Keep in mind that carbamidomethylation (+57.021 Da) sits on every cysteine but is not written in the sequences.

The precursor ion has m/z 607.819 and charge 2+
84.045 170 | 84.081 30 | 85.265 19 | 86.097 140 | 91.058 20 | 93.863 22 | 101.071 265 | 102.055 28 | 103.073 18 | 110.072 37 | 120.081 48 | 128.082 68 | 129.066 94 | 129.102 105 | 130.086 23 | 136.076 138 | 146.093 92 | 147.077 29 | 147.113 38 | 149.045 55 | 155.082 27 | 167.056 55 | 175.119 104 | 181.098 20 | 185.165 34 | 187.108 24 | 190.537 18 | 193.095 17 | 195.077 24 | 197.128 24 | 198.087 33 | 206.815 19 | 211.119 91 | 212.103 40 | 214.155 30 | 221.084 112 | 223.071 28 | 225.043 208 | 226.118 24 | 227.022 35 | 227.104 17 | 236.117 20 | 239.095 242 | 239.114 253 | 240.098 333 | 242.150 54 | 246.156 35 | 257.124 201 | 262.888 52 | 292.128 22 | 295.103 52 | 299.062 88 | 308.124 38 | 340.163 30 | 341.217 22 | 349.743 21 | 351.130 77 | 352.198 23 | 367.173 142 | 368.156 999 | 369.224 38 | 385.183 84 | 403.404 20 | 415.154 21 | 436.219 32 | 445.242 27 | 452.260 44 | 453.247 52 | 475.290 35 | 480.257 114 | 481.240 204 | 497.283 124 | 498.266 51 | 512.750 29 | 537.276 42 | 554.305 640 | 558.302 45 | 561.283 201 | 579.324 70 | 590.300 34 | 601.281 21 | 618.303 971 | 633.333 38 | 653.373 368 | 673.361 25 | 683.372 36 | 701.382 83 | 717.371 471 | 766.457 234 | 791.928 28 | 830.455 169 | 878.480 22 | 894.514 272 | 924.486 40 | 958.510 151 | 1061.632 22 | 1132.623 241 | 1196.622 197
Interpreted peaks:
  175.119 y1 +R
  246.156 y2 +A
  561.283 y5 +PAM[+15.9949]
  618.303 y6 +G
  717.371 y7 +V
  830.455 y8 +L
  958.510 y9 +Q
  257.124 b2 +QQ
  385.183 b3 +Q
  498.266 b4 +L
  497.283 y5-CH4SO
  554.305 y6-CH4SO
  601.281 y6-NH3
  653.373 y7-CH4SO
  766.457 y8-CH4SO
  894.514 y9-CH4SO
  239.114 b2-H2O
  240.098 b2-NH3
  367.173 b3-H2O
  368.156 b3-NH3
  480.257 b4-H2O
  481.240 b4-NH3
  579.324 b5-H2O
  101.071 a1
  155.082 int. GP
  214.155 int. QL-CO
  226.118 int. GPA
  242.150 int. QL
  341.217 int. QLV
  84.045 Q-NH3 immonium
  86.097 L/I immonium
Candidates, best first:
* QQQLVGPAM[+15.9949]AR [firm, 99%]
Chemical formula: C50H87N17O16S | Explained intensity: 67% | Bond coverage: 7 of 10 | From protein: EMILIN-1 (Emilin1, Q99K41) | Residues: 338-348 | Taxon: Mus musculus | Residues whose order the peaks leave open: P7-M9

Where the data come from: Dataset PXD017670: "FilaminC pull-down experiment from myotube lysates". Species listed for the study: Homo sapiens and Mus musculus. C2 myotube lysate incubated with Ni-NTA beads carrying His-tagged FLNc d1-3 or d18-21; elution in Laemmli buffer, SDS-PAGE, one band per lane, in-gel tryptic digest; nano-LC (µPAC C18, 1 h gradient) on Q Exactive Plus, HCD. The sample: strain: C2 myotubes; material: myotube lysate pull-down eluate (gel band). Digestion of the proteins employed trypsin. The software merged each recognised isotope cluster into one peak at charge 1.